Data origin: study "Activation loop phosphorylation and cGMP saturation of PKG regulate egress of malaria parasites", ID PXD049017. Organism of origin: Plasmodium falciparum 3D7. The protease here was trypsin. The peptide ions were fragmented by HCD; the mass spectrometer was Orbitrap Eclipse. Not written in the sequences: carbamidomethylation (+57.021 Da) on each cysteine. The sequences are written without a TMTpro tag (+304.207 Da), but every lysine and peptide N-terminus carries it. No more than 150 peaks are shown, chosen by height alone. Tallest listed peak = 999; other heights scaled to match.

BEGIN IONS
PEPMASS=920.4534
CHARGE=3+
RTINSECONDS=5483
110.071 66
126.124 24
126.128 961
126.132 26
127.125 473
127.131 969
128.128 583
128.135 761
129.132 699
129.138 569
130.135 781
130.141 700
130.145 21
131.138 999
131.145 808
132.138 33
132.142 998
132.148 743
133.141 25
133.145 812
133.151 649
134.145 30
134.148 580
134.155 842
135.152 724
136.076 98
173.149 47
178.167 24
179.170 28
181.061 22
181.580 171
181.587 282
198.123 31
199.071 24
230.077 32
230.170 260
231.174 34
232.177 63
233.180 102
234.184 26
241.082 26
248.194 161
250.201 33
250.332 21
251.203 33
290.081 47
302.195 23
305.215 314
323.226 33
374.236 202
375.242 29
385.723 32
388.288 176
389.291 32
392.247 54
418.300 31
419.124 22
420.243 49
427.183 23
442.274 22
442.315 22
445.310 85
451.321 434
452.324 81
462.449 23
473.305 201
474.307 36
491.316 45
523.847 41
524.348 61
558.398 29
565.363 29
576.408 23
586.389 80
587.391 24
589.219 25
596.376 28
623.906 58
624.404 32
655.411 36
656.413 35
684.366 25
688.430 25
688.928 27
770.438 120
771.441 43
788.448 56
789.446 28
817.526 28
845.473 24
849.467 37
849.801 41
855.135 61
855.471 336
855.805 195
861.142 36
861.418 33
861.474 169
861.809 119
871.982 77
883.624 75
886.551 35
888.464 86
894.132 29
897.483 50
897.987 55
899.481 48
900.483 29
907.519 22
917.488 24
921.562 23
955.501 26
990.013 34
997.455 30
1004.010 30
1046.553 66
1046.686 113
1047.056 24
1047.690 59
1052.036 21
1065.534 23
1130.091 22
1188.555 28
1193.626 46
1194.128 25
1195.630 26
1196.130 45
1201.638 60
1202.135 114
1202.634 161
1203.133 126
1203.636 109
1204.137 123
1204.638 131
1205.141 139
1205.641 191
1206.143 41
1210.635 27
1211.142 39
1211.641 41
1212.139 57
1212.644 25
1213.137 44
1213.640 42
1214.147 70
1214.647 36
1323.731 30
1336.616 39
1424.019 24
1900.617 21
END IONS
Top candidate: S[Phospho]VIS[Phospho]DECEESIYKK, strong
Chemical formula: C95[13C]21H192N20[15N]6O43P2S
Calculated mass: 2758.3359 Da
Matched intensity: 71%
Bond coverage: 7 of 13
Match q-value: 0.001
Residues whose order the peaks leave open: S1-I3, S4-D5, E6-E8, S10-I11
Ion assignments:
mz,ion
126.124,reporter
126.128,reporter
126.132,reporter
127.125,reporter
127.131,reporter
128.128,reporter
128.135,reporter
129.132,reporter
129.138,reporter
130.135,reporter
130.141,reporter
130.145,reporter
131.138,reporter
131.145,reporter
132.138,reporter
132.142,reporter
132.148,reporter
133.141,reporter
133.145,reporter
133.151,reporter
134.145,reporter
134.148,reporter
134.155,reporter
135.152,reporter
136.076,imm Y
305.215,cleaved tag
419.124,int(ECE)
442.315,y2++
451.321,y1
452.324,y1 isotope
473.305,b2-H3PO4
474.307,b2-H3PO4 isotope
523.847,y3++
586.389,b3-H3PO4
587.391,b3-H3PO4 isotope
623.906,y5++
624.404,y5++ isotope
684.366,b3
688.430,y6++
688.928,y6++ isotope
883.624,y2
897.483,y9++
897.987,y9++ isotope
997.455,b6-H3PO4
1046.686,y3
1047.690,y3 isotope